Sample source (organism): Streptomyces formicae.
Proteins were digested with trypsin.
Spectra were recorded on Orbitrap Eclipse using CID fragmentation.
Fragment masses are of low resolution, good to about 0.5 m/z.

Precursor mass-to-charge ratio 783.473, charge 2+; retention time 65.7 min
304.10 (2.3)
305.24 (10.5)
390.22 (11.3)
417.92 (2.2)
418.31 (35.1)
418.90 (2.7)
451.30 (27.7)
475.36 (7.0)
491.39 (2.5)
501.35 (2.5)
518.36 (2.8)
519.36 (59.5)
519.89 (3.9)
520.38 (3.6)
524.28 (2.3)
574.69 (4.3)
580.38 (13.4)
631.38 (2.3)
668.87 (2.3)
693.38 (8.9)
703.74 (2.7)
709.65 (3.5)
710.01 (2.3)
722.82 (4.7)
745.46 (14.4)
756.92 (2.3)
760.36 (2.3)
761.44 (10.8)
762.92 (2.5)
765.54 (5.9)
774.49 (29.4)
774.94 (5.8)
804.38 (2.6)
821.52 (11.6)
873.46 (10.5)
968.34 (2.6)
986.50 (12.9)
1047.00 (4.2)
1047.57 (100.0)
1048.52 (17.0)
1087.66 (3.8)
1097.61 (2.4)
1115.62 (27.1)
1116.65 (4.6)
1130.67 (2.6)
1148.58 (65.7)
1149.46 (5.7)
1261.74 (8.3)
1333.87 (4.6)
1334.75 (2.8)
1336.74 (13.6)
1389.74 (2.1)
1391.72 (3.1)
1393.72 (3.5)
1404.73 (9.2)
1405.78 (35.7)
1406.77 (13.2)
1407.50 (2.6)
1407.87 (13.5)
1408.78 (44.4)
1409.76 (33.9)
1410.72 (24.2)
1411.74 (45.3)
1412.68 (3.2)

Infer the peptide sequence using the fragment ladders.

The neutral mass is 1564.931 Da for the 2+ precursor at m/z 783.473.

y ladder, starting at 19.018 for water plus a proton, read from the C-terminus:
y1 451.30: +432.28 = K(+304.21)
y2 580.38: +129.08 = E
y3 693.38: +113.00 = L/I
y4 821.52: +128.14 = Q
y6 1047.57: +226.05 = possibly E + P, or L/I + L/I (order not shown)
y7 1148.58: +101.01 = T
What is left from the last y ion to MH+: 417.36 = L/I with the terminal +304.21

b series, reading in from the N-terminus, initial value a proton (1.007):
b1 418.31: +417.30 = L/I with the terminal +304.21
b2 519.36: +101.05 = T
b4 745.46: +226.10 = possibly E + P, or L/I + L/I (order not shown)
b5 873.46: +128.00 = Q
b6 986.50: +113.04 = L/I
b7 1115.62: +129.12 = E
Delta mass, final b ion to full peptide (MH+ minus water): 432.31 = K(+304.21)

Combined: [+304.2071]-LT[226.10]QLEK[+304.2071]. These steps give only the mass of each gap. Mass does not tell L from I, so L stands for either.

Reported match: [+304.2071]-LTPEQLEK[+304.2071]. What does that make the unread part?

The gap of 226.10 is PE, calculated 226.095.
Peptide mass: 1564.932 Da (calculated).

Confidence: high
Interpreted peaks: 390.22 [a1]; 418.31 [b1]; 451.30 [y1]; 491.39 [a2]; 501.35 [b2-H2O]; 519.36 [b2]; 524.28 [y6++]; 580.38 [y2]; 693.38 [y3]; 745.46 [b4]; 774.49 [precursor-H2O++]; 821.52 [y4]; 873.46 [b5]; 986.50 [b6]; 1047.57 [y6]; 1048.52 [y6 iso1]; 1087.66 [a7]; 1097.61 [b7-H2O]; 1115.62 [b7]; 1116.65 [b7 iso1]; 1130.67 [y7-H2O]; 1148.58 [y7]; 1149.46 [y7 iso1]